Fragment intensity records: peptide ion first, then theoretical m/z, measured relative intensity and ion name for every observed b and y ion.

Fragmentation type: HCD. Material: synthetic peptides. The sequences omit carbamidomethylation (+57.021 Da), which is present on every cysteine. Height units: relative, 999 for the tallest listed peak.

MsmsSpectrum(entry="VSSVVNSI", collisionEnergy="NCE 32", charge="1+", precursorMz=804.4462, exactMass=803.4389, mz_values=np.array([187.11,219.13,274.14,333.18,373.21,432.25,472.28,586.32,673.35]), intensity_values=np.array([270,260,509,150,999,130,190,90,110]), annotation=["b2","y2","b3","y3","b4","y4","b5","b6","b7"])

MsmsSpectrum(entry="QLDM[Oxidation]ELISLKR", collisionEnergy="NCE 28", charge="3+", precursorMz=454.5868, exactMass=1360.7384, mz_values=np.array([175.12,208.65,242.15,252.17,303.21,308.71,365.25,416.30,429.77,503.33,560.81,616.41,617.35,633.25,729.50,746.34,858.54]), intensity_values=np.array([120,30,40,340,120,240,210,160,250,999,839,559,60,120,120,50,100]), annotation=["y1","y3++","b2","y4++","y2","y5++","y6++","y3","y7++","y4","y9++","y5","y10++","b5","y6","b6","y7"])

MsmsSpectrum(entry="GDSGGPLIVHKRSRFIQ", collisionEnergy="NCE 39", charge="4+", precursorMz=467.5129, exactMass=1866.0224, mz_values=np.array([147.08,173.06,260.09,260.16,312.19,357.88,374.13,390.90,403.74,467.78,498.64,517.65,536.31,563.33,585.85,642.39,650.36,698.93,747.46,775.97,804.48,806.46]), intensity_values=np.array([200,250,20,20,20,20,10,20,30,120,80,20,320,50,759,999,70,679,170,80,70,10]), annotation=["y1","b2","b3","y2","y7+++","y8+++","b5","y9+++","y6++","y7++","y12+++","y13+++","y8++","y4","y9++","y10++","y5","y11++","y12++","y13++","y14++","y6"])

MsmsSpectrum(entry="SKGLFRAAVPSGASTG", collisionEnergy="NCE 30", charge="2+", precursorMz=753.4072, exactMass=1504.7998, mz_values=np.array([177.09,216.13,264.12,392.18,465.78,514.31,557.82,576.26,586.33,621.85,665.37,675.33,715.89,760.45,831.48,930.55,973.51,1114.64,1120.57,1171.66,1242.70,1290.68,1329.73]), intensity_values=np.array([120,80,70,40,30,30,30,689,70,390,180,40,60,20,110,999,30,80,50,70,190,120,50]), annotation=["y2","b2","y3","y5","b9++","b10++","b11++","y7","b12++","b13++","b14++","y8","b15++","b7","b8","b9","y11","b11","y12","b12","b13","y14","b14"])

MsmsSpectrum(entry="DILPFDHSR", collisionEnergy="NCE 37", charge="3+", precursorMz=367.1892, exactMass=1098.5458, mz_values=np.array([175.12,200.11,229.12,257.62,262.15,331.16,379.68,399.21,514.24,661.31,758.36]), intensity_values=np.array([290,70,100,40,170,80,140,999,440,709,120]), annotation=["y1","y3++","b2","y4++","y2","y5++","y6++","y3","y4","y5","y6"])

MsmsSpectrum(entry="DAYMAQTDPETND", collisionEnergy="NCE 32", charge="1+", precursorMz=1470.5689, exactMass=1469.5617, mz_values=np.array([187.07,248.09,349.14,350.13,478.18,481.18,552.21,575.23,680.27,690.26,781.32,791.31,896.35,919.36]), intensity_values=np.array([30,40,210,699,30,230,260,999,60,80,70,30,30,20]), annotation=["b2","y2","y3","b3","y4","b4","b5","y5","b6","y6","b7","y7","b8","y8"])

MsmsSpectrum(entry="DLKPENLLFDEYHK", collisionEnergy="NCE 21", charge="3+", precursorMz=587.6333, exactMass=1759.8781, mz_values=np.array([229.12,284.17,288.64,346.16,349.18,357.21,405.72,419.69,447.24,462.26,476.23,532.77,535.80,576.28,583.31,589.80,593.31,657.83,691.30,697.35,702.84,766.89,807.89,810.44,838.37,923.52,951.46,1185.61]), intensity_values=np.array([70,40,30,30,80,30,300,330,50,160,200,50,30,110,40,10,10,10,330,440,629,220,80,689,999,150,180,10]), annotation=["b2","y2","y4++","y5++","b6++","b3","b7++","y6++","y3","b8++","y7++","y8++","b9++","y4","b5","y9++","b10++","b11++","y5","b6","y11++","y12++","b13++","b7","y6","b8","y7","b10"])

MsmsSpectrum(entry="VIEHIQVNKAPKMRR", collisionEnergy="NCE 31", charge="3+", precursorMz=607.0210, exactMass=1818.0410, mz_values=np.array([175.12,213.16,342.20,344.21,379.73,462.26,479.26,500.80,550.33,566.83,592.35,614.36,615.35,670.90,687.41,720.40,739.43,758.45,803.95,819.47,822.97,860.49]), intensity_values=np.array([160,220,20,130,50,20,160,60,80,40,70,529,70,649,160,40,559,20,999,20,70,80]), annotation=["y1","b2","b3","y5++","y6++","y3","b4","y8++","y9++","b10++","b5","y10++","b11++","y11++","y5","b6","y12++","y6","y13++","b7","b14++","y14++"])

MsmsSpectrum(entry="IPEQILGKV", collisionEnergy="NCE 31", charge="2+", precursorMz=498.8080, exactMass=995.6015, mz_values=np.array([118.09,211.14,246.18,303.20,340.19,416.29,442.27,468.25,529.37,581.33,657.43,694.41,751.43,786.47,883.52]), intensity_values=np.array([40,50,70,150,30,120,999,250,70,210,130,40,40,210,400]), annotation=["y1","b2","y2","y3","b3","y4","y8++","b4","y5","b5","y6","b6","b7","y7","y8"])